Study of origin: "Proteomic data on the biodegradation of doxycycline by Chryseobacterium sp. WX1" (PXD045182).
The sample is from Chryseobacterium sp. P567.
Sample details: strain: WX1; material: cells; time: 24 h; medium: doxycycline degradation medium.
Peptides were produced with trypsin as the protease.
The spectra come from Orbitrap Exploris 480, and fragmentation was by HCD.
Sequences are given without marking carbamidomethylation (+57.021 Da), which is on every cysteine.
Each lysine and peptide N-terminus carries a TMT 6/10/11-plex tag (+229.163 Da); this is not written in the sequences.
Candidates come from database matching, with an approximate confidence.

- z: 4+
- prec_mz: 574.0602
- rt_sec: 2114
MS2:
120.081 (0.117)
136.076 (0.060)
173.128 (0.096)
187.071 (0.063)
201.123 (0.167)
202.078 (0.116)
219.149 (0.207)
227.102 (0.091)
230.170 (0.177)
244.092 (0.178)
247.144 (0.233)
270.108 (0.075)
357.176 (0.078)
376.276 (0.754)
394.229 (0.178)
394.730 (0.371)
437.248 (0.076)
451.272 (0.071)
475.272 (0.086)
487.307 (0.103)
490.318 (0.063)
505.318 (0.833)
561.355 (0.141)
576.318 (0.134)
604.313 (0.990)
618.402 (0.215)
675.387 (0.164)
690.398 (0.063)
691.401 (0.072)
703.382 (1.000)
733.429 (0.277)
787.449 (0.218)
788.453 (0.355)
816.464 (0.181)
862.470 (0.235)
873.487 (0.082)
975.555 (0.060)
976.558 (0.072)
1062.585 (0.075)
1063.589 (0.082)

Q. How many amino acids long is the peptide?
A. 18 residues in total.

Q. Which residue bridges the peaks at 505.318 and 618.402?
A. Difference 113.084, in line with leucine or isoleucine (L/I) (residue mass 113.084).

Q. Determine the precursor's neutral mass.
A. The calculation (m/z − 1.00728) × 4 returns 2292.212 Da.

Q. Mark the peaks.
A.
- 376.276: y1
- 505.318: y2
- 618.402: y3
- 733.429: y4
- 862.470: y5
- 975.555: y6
- 1062.585: y7
- 475.272: b3
- 604.313: b4
- 703.382: b5
- 816.464: b6
- 873.487: b7
- 487.307: y2-H2O
- 576.318: a4
- 675.387: a5
- 173.128: int(SI-CO)
- 187.071: int(AD)
- 201.123: int(SI)
- 244.092: int(GAD)
- 357.176: int(IGAD)
- 230.170: whole tag
- 976.558: y6 13C
- 1063.589: y7 13C

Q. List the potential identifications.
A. TGSEVIGADATSIEDLEK
Assignment confidence: 99%

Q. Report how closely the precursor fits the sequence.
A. m/z (calc) = 574.0598; error = +0.6 ppm.